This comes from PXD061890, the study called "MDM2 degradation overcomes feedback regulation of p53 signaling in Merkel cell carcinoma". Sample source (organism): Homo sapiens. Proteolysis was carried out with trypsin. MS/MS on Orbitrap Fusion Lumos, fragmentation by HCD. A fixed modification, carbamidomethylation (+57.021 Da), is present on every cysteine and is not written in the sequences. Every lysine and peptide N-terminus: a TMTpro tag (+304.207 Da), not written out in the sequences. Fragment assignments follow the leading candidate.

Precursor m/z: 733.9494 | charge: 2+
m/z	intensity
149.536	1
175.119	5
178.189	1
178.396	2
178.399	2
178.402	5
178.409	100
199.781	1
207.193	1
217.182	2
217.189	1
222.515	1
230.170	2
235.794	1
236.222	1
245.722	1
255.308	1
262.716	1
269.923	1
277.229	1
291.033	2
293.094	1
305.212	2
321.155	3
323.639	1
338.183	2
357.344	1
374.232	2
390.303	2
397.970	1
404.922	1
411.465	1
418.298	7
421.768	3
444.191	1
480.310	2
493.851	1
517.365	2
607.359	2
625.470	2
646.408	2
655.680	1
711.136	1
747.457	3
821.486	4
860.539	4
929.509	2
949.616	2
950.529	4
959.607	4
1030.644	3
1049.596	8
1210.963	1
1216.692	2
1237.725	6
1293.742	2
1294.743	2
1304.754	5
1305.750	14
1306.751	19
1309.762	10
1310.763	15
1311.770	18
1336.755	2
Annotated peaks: 175.119 is y1, 338.183 is y2, 607.359 is y5, 821.486 is y7, 950.529 is y8, 1049.596 is y9, 418.298 is b1, 517.365 is b2, 646.408 is b3, 747.457 is b4, 860.539 is b5, 959.607 is b6, 1030.644 is b7, 321.155 is y2-NH3, 390.303 is a1, 305.212 is intact tag
Proposed sequence: LVETLVAVYR - secure, 99%
Mass error: +0.9 ppm
Bond coverage: 9 of 9
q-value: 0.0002
Protein match: Alsin (ALS2, Q96Q42)
Taxon: Homo sapiens